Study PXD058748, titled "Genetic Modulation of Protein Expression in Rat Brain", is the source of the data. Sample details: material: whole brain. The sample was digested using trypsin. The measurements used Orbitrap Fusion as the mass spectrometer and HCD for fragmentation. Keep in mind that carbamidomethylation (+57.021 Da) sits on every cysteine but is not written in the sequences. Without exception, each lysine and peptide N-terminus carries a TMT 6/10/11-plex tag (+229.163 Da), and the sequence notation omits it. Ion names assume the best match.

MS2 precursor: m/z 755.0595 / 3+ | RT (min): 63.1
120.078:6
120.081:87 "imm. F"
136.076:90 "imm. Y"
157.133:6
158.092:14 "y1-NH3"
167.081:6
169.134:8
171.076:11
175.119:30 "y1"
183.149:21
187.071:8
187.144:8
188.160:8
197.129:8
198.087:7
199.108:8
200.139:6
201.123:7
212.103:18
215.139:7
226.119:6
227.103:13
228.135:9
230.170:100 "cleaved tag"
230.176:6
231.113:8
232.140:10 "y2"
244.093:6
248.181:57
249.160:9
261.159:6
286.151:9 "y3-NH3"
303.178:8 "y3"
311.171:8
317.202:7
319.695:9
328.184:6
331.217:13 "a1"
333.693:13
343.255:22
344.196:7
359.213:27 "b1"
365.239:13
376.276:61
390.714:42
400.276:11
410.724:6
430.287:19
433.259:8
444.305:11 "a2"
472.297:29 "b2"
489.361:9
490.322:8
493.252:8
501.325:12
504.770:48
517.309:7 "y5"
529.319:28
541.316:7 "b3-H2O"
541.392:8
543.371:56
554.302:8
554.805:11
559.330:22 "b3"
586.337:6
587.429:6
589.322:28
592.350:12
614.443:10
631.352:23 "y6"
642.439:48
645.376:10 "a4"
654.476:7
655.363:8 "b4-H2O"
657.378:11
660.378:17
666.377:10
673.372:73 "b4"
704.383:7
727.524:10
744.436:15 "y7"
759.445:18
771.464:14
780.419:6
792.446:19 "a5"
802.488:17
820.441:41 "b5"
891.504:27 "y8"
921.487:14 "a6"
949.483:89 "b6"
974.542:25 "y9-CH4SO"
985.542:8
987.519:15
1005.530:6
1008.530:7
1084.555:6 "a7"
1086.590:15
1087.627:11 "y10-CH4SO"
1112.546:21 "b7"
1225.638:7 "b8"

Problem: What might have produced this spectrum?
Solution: EISNFEYLM(ox)FLNTIAGR, firm, 99%

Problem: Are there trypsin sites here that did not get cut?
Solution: No missed sites.

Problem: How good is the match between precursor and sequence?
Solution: A theoretical m/z of 755.0592 puts the error at +0.4 ppm.

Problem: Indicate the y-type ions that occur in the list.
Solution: y1, y2, y3, y5, y6, y7 and y8.

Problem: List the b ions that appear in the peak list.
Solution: b1, b2, b3, b4, b5, b6, b7 and b8.